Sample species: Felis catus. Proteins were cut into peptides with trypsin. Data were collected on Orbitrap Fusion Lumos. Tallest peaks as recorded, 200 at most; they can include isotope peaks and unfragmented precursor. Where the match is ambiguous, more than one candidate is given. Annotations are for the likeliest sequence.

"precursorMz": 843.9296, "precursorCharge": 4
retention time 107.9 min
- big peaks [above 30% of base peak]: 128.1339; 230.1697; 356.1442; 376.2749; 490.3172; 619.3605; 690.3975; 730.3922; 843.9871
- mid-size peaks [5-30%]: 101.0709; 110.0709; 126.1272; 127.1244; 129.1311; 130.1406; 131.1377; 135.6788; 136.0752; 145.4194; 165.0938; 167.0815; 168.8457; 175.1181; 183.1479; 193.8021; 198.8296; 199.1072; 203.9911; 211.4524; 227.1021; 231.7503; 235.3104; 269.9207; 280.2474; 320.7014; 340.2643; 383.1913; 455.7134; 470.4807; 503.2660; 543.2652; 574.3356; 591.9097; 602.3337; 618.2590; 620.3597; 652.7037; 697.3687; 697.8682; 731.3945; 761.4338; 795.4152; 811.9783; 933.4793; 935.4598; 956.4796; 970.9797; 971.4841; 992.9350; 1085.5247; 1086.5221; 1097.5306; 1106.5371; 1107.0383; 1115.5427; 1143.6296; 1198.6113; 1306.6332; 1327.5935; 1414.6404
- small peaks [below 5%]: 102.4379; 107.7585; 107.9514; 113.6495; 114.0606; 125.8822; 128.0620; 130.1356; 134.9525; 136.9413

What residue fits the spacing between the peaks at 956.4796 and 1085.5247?
Between the peaks lies a gap of 129.0451, matching glutamate (E), for which the residue mass is 129.0426.

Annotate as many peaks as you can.
376.2749 = y1 +K(tmt), 490.3172 = y2 +N, 619.3605 = y3 +E, 690.3975 = y4 +A, 761.4338 = y5 +A, 933.4793 = y7 +GD, 503.2660 = b3 +(tmt)-DAS, 602.3337 = b4 +V, 730.3922 = b5 +Q, 956.4796 = b7 +PE, 1085.5247 = b8 +E, 1198.6113 = b9 +I, 935.4598 = b15(2+), 970.9797 = b16(2+) +A, 1115.5427 = b19(2+) +TST, 1306.6332 = b23(2+), 1106.5371 = b19-H2O(2+), 574.3356 = a4, 199.1072 = TP internal, 227.1021 = PE internal, 356.1442 = PEE internal, 383.1913 = PLGD internal, 101.0709 = immonium Q, 110.0709 = immonium H, 136.0752 = immonium Y, 230.1697 = tag ion, 126.1272 = reporter, 127.1244 = reporter, 128.1339 = reporter, 129.1311 = reporter, 130.1356 = reporter, 130.1406 = reporter, 131.1377 = reporter, 620.3597 = y3 M+1, 731.3945 = b5 M+1, 971.4841 = b16(2+) M+1, 1086.5221 = b8 M+1, 1107.0383 = b19-H2O(2+) M+1

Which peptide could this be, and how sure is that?
(tmt)-DASVQPEEISYVNAHATSTPLGDAAENK(tmt) (very high, 99%)

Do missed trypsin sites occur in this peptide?
No missed cleavages.

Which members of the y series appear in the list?
y1, y2, y3, y4, y5 and y7.